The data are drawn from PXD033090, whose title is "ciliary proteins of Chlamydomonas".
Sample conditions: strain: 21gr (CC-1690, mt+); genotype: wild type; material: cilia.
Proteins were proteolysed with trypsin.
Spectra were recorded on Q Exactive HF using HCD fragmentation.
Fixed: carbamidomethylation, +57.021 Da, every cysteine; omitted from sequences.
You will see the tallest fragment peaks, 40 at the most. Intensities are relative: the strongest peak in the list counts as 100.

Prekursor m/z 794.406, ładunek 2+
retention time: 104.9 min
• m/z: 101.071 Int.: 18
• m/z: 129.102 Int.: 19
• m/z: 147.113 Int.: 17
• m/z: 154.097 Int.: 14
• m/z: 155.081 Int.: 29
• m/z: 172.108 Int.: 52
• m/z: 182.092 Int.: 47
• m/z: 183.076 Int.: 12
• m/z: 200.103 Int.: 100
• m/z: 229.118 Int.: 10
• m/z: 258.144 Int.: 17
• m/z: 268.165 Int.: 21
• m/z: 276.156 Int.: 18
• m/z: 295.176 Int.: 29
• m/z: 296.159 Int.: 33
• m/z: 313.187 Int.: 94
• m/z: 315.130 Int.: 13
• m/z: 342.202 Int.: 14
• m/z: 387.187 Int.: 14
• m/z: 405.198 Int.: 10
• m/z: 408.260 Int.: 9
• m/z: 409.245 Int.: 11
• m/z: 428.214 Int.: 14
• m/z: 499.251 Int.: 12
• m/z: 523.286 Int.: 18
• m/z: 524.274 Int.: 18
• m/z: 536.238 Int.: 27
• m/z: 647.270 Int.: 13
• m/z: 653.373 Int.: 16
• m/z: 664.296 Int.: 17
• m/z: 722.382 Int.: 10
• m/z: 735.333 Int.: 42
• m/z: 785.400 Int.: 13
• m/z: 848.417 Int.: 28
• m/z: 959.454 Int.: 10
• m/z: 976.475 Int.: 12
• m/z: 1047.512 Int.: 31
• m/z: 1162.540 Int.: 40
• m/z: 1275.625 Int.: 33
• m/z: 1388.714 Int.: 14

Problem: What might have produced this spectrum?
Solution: QAILDAQLAQMEEK
Match confidence: 0.99

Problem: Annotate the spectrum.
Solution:
101.071 → a1
129.102 → y1-H2O
147.113 → y1
172.108 → a2
182.092 → b2-H2O
183.076 → b2-NH3
200.103 → b2
229.118 → int. LD
258.144 → y2-H2O
276.156 → y2
295.176 → b3-H2O
296.159 → b3-NH3
313.187 → b3
315.130 → int. DAQ
342.202 → int. ILD
387.187 → y3-H2O
405.198 → y3
408.260 → b4-H2O
409.245 → b4-NH3
428.214 → int. LDAQ
523.286 → b5-H2O
524.274 → b5-NH3
536.238 → y4
647.270 → y5-NH3
664.296 → y5
722.382 → b7-H2O
735.333 → y6
785.400 → precursor-H2O++
848.417 → y7
959.454 → y8-NH3
976.475 → y8
1047.512 → y9
1162.540 → y10
1275.625 → y11
1388.714 → y12

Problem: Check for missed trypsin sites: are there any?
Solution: No missed cleavages.

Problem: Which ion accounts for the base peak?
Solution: Assignment for m/z 200.103: b2, i.e. the first 2 residues (QA), charge 1+.